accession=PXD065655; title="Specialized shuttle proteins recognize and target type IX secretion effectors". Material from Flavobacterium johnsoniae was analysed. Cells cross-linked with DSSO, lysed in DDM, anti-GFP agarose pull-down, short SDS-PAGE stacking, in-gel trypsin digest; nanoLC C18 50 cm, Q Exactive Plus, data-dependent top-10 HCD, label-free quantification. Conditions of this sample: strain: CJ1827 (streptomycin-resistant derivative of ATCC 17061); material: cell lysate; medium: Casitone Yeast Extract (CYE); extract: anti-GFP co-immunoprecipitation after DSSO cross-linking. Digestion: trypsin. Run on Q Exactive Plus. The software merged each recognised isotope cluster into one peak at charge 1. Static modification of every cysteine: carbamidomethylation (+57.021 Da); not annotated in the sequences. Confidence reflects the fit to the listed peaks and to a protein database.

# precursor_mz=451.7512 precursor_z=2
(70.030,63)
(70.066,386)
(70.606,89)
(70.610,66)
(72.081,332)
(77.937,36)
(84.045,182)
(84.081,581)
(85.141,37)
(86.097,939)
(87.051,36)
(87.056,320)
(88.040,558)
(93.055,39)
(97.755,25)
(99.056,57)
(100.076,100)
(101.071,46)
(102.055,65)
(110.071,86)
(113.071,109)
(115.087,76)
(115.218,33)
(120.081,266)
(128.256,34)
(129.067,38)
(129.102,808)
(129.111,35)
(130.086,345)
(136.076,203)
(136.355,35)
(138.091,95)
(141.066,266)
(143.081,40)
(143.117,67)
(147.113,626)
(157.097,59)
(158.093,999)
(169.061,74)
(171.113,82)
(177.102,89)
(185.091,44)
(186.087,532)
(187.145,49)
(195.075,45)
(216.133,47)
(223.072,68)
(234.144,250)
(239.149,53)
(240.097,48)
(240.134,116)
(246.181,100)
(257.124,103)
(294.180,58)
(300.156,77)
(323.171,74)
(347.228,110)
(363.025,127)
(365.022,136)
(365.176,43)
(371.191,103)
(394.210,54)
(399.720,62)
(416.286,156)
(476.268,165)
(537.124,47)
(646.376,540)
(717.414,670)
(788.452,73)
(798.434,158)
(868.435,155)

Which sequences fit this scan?
NAAGIELSK
Certainty: almost certain

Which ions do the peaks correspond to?
- y1, 147.11
- y2, 234.14
- y3, 347.23
- y4, 476.27
- y6, 646.38
- y7, 717.41
- y8, 788.45
- b2, 186.09
- b3, 257.12
- y1-H2O, 129.10
- y1-NH3, 130.09
- y2-H2O, 216.13
- b2-NH3, 169.06
- b3-NH3, 240.10
- a1, 87.06
- a2, 158.09
- int. AG-CO, 101.07
- int. AA-CO, 115.09
- int. AG, 129.07
- int. AA, 143.08
- int. GI-CO, 143.12
- int. GI, 171.11
- int. GIE, 300.16
- int. AGIE, 371.19
- immonium E-H2O, 84.05
- immonium K-NH3, 84.08
- immonium L/I, 86.10
- immonium E, 102.06